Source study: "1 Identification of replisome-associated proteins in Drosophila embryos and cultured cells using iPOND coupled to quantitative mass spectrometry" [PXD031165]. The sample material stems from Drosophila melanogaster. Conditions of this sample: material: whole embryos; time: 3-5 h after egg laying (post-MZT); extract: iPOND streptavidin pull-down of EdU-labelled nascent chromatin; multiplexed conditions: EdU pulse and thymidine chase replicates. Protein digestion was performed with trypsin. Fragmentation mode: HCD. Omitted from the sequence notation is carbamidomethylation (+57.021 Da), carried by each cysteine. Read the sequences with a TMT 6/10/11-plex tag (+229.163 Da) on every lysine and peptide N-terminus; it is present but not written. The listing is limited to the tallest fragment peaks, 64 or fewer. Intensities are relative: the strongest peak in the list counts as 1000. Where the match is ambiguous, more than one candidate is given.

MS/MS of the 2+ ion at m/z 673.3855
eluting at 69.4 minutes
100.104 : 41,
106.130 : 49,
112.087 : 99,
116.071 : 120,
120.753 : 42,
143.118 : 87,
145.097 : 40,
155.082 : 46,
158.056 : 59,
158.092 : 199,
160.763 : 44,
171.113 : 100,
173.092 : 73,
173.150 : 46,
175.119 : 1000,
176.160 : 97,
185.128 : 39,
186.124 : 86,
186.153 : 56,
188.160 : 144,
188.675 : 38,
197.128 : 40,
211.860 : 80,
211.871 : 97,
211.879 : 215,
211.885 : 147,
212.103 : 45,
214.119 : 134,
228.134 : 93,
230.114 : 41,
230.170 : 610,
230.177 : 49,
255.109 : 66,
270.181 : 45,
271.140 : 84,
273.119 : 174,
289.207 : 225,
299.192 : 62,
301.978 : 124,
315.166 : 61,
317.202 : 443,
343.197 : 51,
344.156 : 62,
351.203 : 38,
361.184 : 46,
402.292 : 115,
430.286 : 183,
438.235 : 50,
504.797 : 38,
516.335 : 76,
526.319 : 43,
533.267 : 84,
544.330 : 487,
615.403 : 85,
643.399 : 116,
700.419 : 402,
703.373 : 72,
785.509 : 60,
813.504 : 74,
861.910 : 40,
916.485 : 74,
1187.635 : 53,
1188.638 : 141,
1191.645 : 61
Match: SLNVGLATADR
Estimated confidence: very strong
Elemental formula: C54[13C]4H101N16[15N]O19
Error: +0.0 ppm
Backbone bonds with an ion: 8 of 10
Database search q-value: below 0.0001
Source protein: Structural maintenance of chromosomes protein (glu, Q9U6I2)
Protein positions: 936-946
Taxon: Drosophila melanogaster
Stretches of unproven order: A7-T8, A9-D10
Marked peaks:
- 112.087: imm R-NH3
- 143.118: int GL-CO
- 145.097: int AT-CO
- 155.082: int AT-H2O
- 158.092: y1-NH3+
- 171.113: int GL
- 173.092: int AT
- 175.119: y1+
- 185.128: int LA
- 186.124: int NV-CO
- 214.119: int NV
- 228.134: int LN
- 230.170: tag ion
- 270.181: int VGL
- 271.140: int NVG
- 273.119: y2-NH3+
- 289.207: a1+
- 315.166: y6-NH3++
- 317.202: b1+
- 343.197: int GLAT
- 344.156: y3-NH3+
- 361.184: y3+
- 402.292: a2+
- 430.286: b2+
- 516.335: a3+
- 526.319: b3-H2O+
- 533.267: y5+
- 544.330: b3+
- 615.403: a4+
- 643.399: b4+
- 700.419: b5+
- 703.373: y7+
- 785.509: a6+
- 813.504: b6+
- 916.485: y9+